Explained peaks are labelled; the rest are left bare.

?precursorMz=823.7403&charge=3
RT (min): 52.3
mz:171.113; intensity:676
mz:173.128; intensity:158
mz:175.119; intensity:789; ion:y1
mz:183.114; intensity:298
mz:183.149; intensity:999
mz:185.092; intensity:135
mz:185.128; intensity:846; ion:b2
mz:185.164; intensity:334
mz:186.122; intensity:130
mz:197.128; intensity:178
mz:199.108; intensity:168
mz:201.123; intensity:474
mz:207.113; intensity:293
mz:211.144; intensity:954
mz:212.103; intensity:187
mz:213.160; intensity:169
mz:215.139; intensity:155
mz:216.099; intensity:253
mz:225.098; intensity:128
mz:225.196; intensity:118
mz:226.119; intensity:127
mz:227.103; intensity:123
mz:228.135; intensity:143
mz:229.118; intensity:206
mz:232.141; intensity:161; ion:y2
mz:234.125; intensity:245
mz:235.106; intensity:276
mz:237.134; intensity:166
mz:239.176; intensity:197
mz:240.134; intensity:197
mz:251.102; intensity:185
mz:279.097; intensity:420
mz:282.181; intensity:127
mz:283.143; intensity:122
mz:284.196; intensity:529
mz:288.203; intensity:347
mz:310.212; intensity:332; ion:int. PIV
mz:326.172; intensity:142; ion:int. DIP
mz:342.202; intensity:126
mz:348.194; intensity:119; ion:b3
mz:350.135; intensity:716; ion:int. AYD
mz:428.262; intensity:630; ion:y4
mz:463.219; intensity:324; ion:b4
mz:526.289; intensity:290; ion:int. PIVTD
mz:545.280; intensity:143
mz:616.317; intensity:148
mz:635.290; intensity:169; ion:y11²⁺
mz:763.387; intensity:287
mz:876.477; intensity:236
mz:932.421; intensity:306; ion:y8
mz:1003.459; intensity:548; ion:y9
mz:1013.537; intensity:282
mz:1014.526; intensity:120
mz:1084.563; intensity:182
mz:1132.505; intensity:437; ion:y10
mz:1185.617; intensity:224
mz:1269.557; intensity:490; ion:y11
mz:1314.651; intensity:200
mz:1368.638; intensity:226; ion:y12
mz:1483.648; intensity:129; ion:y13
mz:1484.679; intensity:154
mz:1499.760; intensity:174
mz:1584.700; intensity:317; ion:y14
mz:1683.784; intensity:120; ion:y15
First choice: IAYDIPIVTDVHEASQC(cam)EPVGR
Estimated probability: 50%
Other possibilities: IAYDLPIVTDVHEASQC(cam)EPVGR [50%]

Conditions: Protein digestion was performed with trypsin. Ions fragmented via HCD.